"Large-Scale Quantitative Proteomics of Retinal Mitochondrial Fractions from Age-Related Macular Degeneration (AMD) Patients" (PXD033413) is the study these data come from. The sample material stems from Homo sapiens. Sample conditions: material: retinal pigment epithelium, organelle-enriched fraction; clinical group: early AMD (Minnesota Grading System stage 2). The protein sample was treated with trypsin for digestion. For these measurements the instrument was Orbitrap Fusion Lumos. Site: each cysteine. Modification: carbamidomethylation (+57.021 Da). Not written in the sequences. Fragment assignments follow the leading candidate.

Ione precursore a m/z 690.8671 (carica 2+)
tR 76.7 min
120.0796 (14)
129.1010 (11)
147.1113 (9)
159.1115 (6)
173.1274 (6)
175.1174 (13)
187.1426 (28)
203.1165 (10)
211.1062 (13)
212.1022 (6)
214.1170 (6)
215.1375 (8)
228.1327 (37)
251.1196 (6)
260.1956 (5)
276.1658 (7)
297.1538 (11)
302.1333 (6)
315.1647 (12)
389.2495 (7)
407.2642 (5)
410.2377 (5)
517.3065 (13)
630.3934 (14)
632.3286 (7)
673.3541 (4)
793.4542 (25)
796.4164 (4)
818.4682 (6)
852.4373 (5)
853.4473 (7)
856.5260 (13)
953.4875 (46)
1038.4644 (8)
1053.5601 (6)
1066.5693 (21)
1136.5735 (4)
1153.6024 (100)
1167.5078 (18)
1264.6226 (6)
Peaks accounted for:
m/z 175.1174: y1
m/z 276.1658: y2
m/z 389.2495: y3
m/z 517.3065: y4
m/z 630.3934: y5
m/z 793.4542: y6
m/z 953.4875: y7
m/z 1066.5693: y8
m/z 1153.6024: y9
m/z 228.1327: b2
m/z 315.1647: b3
m/z 1136.5735: y9-NH3
m/z 1264.6226: y10-NH3
m/z 632.3286: y10-H2O(2+)
m/z 211.1062: b2-NH3
m/z 297.1538: b3-H2O
m/z 410.2377: b4-H2O
m/z 187.1426: internal LT-CO
m/z 215.1375: internal LT
Best candidate: VQSLCYLQLTR
Est. probability: 0.99
Modified residues: only the fixed ones | Explained intensity: 70% | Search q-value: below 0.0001 | Taxon: Homo sapiens | Neutral mass: 1379.720 Da